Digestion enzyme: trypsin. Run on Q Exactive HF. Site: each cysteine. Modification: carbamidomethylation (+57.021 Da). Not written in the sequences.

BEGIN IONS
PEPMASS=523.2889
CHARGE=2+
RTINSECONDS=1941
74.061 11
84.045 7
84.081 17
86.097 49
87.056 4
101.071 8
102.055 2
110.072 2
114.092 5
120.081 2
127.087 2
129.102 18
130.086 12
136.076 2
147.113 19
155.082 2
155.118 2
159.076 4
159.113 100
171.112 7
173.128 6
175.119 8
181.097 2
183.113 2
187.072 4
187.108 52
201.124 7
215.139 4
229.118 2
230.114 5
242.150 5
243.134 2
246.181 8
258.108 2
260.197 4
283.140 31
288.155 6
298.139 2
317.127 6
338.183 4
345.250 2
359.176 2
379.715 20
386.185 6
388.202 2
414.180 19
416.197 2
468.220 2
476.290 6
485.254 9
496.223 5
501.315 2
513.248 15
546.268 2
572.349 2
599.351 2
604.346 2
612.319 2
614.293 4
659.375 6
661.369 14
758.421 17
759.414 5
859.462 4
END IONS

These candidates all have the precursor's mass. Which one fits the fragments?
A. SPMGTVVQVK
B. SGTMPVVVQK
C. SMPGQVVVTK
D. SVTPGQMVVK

Option D, SVTPGQMVVK.

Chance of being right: 99%
Ions assigned: imm T 74.061; imm Q-NH3 84.045; imm K-NH3 84.081; imm Q 101.071; internal PG-CO 127.087; y1-H2O 129.102; y1-NH3 130.086; y1 147.113; internal PG 155.082; a2 159.113; internal VT-CO 173.128; internal VT-H2O 183.113; b2 187.108; internal VT 201.124; y2 246.181; internal PGQ 283.140; b3 288.155; internal GQM 317.127; y3 345.250; internal QMV 359.176; y7^2+ 379.715; internal PGQM 414.180; internal GQMV 416.197; y4 476.290; internal PGQMV 513.248; y5 604.346; internal PGQMVV 612.319; y6 661.369; y7 758.421; y8 859.462